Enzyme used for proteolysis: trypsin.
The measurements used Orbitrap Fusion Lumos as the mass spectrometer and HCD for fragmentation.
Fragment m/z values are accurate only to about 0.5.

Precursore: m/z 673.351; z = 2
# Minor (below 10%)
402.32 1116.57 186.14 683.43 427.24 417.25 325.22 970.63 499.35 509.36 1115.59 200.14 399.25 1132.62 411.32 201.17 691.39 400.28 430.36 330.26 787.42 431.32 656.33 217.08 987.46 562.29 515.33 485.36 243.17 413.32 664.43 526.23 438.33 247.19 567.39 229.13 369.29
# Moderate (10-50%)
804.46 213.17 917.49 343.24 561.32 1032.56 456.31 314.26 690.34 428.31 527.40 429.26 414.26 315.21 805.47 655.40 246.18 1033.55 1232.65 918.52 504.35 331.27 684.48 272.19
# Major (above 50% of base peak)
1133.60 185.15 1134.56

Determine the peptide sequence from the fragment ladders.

Neutral precursor mass: 1344.687 Da, from m/z 673.351 at charge 2+.

Beginning at water plus a proton (19.018), read the y ions from the C-terminus:
y2 246.18: +227.16 = a mass that would fit A + R, or K/Q + V, or L/I + N
y4 417.25: +171.07 = a mass that would fit G + N
y5 504.35: +87.10 = S
y6 561.32: +56.97 = G
y7 690.34: +129.02 = E
y8 804.46: +114.12 = N
y9 917.49: +113.03 = L/I
y10 1032.56: +115.07 = D
y11 1133.60: +101.04 = T
y12 1232.65: +99.05 = V
Last y ion to whole peptide (MH+): 113.04 = L/I

Here is the b series, read from the N-terminus and starting from a proton (1.007):
b2 213.17: +212.16 = a mass that would fit D + P, or L/I + V
b3 314.26: +101.09 = T
b4 429.26: +115.00 = D

These steps get as far as LVTDLNEGS{171.07}{227.16}, leaving the gaps open. L = Leu or Ile.

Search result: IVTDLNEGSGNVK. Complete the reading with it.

- GN: calculated 171.064, observed 171.07
- VK: calculated 227.163, observed 227.16
Whole peptide: calculated 1344.689 Da, measured 1344.687.

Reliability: high, 99%
Ion assignments: 246.18 (y2 +VK), 417.25 (y4 +GN), 504.35 (y5 +S), 561.32 (y6 +G), 690.34 (y7 +E), 804.46 (y8 +N), 917.49 (y9 +L), 1032.56 (y10 +D), 1133.60 (y11 +T), 567.39 (y11++), 1232.65 (y12 +V), 213.17 (b2 +IV), 314.26 (b3 +T), 429.26 (b4 +D), 229.13 (y2-NH3), 343.24 (y3-NH3), 399.25 (y4-H2O), 272.19 (y6-H2O++), 787.42 (y8-NH3), 1115.59 (y11-H2O), 1116.57 (y11-NH3), 411.32 (b4-H2O), 185.15 (a2), 664.43 (parent-H2O++), 562.29 (y6 iso1), 691.39 (y7 iso1), 805.47 (y8 iso1), 918.52 (y9 iso1), 1033.55 (y10 iso1), 1134.56 (y11 iso1)